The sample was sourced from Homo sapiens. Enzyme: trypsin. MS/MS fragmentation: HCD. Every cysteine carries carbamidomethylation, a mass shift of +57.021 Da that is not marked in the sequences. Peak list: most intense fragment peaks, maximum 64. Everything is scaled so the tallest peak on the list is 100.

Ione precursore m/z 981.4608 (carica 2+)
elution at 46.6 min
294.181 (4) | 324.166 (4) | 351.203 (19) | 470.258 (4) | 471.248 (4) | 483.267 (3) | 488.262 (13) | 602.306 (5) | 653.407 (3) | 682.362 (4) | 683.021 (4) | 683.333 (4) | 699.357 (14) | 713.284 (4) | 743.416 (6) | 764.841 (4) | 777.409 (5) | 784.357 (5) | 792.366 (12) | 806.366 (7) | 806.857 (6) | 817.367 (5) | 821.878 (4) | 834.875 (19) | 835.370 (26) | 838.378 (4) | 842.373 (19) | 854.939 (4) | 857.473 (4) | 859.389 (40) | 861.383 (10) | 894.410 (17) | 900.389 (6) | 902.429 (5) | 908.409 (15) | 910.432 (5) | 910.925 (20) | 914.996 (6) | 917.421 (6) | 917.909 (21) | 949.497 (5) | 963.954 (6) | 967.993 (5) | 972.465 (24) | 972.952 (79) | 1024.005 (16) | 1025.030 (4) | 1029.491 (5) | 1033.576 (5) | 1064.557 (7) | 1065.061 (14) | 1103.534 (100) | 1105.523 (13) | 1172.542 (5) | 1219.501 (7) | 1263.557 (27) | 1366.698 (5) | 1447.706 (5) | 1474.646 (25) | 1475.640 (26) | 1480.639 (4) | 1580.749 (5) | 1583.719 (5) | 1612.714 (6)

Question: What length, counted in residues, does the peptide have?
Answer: The peptide is 17 residues long.

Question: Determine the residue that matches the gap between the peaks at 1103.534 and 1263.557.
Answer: The spacing of 160.023 matches cysteine (C) with carbamidomethylation, whose residue mass is 160.031.

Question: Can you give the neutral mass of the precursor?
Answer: 1960.907 Da. Working: subtract the proton mass 1.00728 from the m/z, then multiply by 2.

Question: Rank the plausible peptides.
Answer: {"AAPSRLFNMDCPNHGFK": "99%"}

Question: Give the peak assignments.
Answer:
b10: 1103.534
parent-NH3^2: 972.952
y7: 859.389
b11: 1263.557
b15^2 iso1: 835.370
b13 iso1: 1475.640
b13: 1474.646
parent-H2O^2: 972.465
y3: 351.203
b15^2: 834.875
y7-NH3: 842.373
b16^2: 908.409
y6: 699.357
y4: 488.262
y10: 1219.501
b14^2: 806.366
b7: 743.416
y15^2: 910.432
y5: 602.306
b8: 857.473
y2: 294.181
b5: 483.267

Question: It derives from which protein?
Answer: Lethal(3)malignant brain tumor-like protein 2 (L3MBTL2, Q969R5), residues 521 to 537.

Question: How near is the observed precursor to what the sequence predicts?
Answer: Referenced to the computed m/z of 981.4591, the error is +1.7 ppm.

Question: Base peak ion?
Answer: m/z 1103.534 is identified as b10, representing the first 10 residues (AAPSRLFNMD), charge 1+.

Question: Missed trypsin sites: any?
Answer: Total missed: 1 (after R5).